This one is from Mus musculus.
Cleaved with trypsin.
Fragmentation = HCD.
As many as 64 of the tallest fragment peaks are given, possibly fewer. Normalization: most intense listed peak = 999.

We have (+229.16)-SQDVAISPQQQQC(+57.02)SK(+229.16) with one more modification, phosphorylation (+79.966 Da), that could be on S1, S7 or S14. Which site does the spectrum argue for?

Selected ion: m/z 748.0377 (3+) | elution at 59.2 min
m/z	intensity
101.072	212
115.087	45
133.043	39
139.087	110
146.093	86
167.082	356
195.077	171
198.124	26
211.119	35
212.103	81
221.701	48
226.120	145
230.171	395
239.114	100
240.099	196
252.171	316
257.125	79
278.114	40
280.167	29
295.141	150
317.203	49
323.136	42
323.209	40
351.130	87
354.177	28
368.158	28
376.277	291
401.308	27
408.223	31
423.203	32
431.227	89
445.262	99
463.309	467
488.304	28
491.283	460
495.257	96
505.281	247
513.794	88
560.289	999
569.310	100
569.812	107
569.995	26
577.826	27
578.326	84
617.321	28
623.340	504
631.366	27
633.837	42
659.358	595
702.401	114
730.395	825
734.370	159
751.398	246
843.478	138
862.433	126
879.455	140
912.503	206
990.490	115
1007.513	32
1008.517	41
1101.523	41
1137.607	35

A fit to b3 at 560.289, b4 at 659.358 and b5 at 730.395 is obtained with S7 and not with S1. The fragment evidence, y2 at 463.309, y3 at 623.340 and y4 at 751.398, agrees with S7 but not with S14. So it is S7: (+229.16)-SQDVAIS(+79.97)PQQQQC(+57.02)SK(+229.16).

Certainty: 99%
Annotated peaks: 101.072 Q immonium, 133.043 C(cam) immonium, 198.124 internal PQ-CO, 226.120 internal PQ, 230.171 tag ion, 257.125 internal QQ, 317.203 b1, 354.177 internal PQQ, 376.277 y1, 431.227 y5-H2O 2+, 445.262 b2, 463.309 y2, 495.257 y6-H2O 2+, 560.289 b3, 623.340 y3, 631.366 a4, 659.358 b4, 702.401 a5, 730.395 b5, 734.370 y4-NH3, 751.398 y4, 843.478 b6, 862.433 y5-NH3, 879.455 y5, 912.503 b7-H3PO4, 990.490 y6-NH3, 1007.513 y6, 1137.607 b9-H3PO4